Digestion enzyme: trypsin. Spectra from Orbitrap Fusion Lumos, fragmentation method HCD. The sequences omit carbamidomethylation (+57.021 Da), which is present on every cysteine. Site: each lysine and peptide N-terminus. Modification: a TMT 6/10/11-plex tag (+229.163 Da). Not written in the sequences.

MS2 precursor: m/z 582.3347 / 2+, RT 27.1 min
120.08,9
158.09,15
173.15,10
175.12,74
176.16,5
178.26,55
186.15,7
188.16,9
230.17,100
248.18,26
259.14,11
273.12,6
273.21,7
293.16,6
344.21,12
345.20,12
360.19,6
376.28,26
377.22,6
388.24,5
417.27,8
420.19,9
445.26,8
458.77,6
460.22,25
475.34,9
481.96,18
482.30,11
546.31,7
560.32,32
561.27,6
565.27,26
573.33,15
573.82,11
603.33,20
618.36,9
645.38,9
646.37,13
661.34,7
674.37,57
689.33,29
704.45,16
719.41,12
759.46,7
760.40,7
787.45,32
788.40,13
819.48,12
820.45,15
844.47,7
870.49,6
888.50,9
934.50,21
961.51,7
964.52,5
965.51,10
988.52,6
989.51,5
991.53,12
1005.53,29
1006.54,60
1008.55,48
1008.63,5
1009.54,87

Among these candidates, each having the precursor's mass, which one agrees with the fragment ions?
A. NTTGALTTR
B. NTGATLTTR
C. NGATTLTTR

A - NTTGALTTR. Matched b and y ions by option: 12 for A, 10 for B and 8 for C.

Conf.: 99%
Assignments:
mz,ion
175.12,y1 +R
377.22,y3 +TT
618.36,y6 +GAL
719.41,y7 +T
820.45,y8 +T
344.21,b1 +N
445.26,b2 +T
546.31,b3 +T
603.33,b4 +G
674.37,b5 +A
787.45,b6 +L
888.50,b7 +T
158.09,y1-NH3
259.14,y2-NH3
360.19,y3-NH3
870.49,b7-H2O
417.27,a2
646.37,a5
759.46,a6
573.33,parent-H2O^2
573.82,parent-NH3^2
230.17,whole tag